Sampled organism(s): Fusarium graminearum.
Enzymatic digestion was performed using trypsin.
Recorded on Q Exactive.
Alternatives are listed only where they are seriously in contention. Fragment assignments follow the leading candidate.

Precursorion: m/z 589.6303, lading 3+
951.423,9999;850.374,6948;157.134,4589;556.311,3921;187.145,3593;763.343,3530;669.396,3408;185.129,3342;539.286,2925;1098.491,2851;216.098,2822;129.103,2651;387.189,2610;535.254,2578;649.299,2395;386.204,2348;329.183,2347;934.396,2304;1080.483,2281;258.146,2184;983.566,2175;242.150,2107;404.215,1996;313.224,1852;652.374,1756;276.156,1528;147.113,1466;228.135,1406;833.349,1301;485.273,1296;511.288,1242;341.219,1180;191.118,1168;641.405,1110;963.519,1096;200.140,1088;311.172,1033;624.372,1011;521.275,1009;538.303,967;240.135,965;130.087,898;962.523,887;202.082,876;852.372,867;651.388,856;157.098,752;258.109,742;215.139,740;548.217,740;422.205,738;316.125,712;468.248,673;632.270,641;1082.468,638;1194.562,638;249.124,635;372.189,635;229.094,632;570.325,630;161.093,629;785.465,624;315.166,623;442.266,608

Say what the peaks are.
129.103 y(1)-H2O; 130.087 y(1)-NH3; 147.113 y(1); 157.098 GV internal; 157.134 a(2); 185.129 b(2); 200.140 NL-CO internal; 202.082 SN internal; 216.098 TN internal; 228.135 NL internal; 229.094 NN internal; 242.150 b(3); 249.124 FT internal; 258.109 QE internal; 258.146 y(2)-H2O; 276.156 y(2); 311.172 TNL-H2O internal; 313.224 a(4); 315.166 VTN internal; 316.125 SNN internal; 329.183 TNL internal; 341.219 b(4); 372.189 GVTN internal; 386.204 y(3)-H2O; 387.189 y(3)-NH3; 404.215 y(3); 442.266 b(5); 535.254 y(4); 538.303 b(6)-H2O; 539.286 b(6)-NH3; 556.311 b(6); 632.270 y(5)-NH3; 649.299 y(5); 651.388 b(7)-H2O; 652.374 b(7)-NH3; 669.396 b(7); 763.343 y(6); 833.349 y(7)-NH3; 850.374 y(7); 934.396 y(8)-NH3; 951.423 y(8); 1080.483 y(9)-H2O; 1098.491 y(9)

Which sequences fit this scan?
1) LAGVTNLFTSNNMQEK: very high, 99%

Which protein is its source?
Protein-lysine N-methyltransferase EFM5 (EFM5, A0A9N8RAT5, Gibberella zeae), residues 211 to 226.